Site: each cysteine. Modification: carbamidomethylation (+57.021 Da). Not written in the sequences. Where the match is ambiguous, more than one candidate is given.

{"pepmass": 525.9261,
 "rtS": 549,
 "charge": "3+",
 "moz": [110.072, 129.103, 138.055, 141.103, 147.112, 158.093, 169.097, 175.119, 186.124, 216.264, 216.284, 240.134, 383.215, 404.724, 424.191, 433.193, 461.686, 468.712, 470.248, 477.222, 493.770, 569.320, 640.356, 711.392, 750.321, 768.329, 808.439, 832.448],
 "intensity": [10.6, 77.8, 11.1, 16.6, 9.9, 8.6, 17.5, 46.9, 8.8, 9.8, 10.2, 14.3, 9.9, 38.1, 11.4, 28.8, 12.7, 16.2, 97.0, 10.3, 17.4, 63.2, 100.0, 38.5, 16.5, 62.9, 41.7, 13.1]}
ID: GQHTASGEPAAVSAHR - very high, 99%
Modified residues: none; Chemical formula: C64H102N24O23; Intensity explained: 79%; Cleavages seen: 8 of 15; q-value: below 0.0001; Species: Frankia alni; Precursor neutral mass: 1574.756 Da
Fragment matches: 175.119 = y1, 383.215 = y3, 470.248 = y4, 569.320 = y5, 640.356 = y6, 711.392 = y7, 808.439 = y8, 404.724 = y8++, 424.191 = b4, 768.329 = b8, 433.193 = b9++, 468.712 = b10++, 477.222 = b5-H2O, 750.321 = b8-H2O, 158.093 = a2, 141.103 = internal PA-CO, 169.097 = internal PA, 240.134 = internal PAA, 110.072 = imm. H

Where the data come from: The specimen is from Frankia alni ACN14a. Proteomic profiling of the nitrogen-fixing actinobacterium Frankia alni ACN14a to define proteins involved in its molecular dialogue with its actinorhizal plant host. Sample details: strain: ACN14a. Proteins were subjected to digestion with trypsin. Mass spectrometer: Q Exactive.